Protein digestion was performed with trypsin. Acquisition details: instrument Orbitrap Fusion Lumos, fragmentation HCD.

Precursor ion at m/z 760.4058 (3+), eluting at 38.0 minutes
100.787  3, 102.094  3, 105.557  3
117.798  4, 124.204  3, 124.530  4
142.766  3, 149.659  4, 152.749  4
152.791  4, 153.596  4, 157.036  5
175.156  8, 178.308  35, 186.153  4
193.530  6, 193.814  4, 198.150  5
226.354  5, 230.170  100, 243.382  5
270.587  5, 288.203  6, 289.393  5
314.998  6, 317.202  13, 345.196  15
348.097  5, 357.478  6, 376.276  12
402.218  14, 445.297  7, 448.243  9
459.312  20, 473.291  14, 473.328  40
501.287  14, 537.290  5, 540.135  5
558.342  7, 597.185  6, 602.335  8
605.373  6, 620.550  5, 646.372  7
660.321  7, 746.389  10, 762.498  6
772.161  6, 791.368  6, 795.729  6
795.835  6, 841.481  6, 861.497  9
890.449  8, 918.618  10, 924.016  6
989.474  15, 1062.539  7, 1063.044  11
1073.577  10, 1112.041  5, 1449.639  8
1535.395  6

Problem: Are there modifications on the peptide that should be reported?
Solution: Yes. Modification entry: a TMT 6/10/11-plex tag on the N-terminus, a TMT 6/10/11-plex tag on K13 and a TMT 6/10/11-plex tag on K15.

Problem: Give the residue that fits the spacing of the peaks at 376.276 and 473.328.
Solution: Gap of 97.052 observed, consistent with residue mass 97.053 for proline (P).

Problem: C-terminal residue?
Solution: Lysine [K].

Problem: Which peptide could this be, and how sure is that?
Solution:
- (+229.16)-DGVTGSQDEEDSK(+229.16)PK(+229.16) | 99%

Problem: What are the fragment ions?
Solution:
230.170 whole tag
473.328 y2
459.312 y4^2
345.196 b1
989.474 b8
501.287 b3
473.291 a3
402.218 b2
317.202 a1
376.276 y1
746.389 b6
602.335 b4

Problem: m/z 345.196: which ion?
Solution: It is b1 at m/z 345.196: the first residue (D), charge 1+.

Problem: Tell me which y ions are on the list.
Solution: y1, y2 and y4.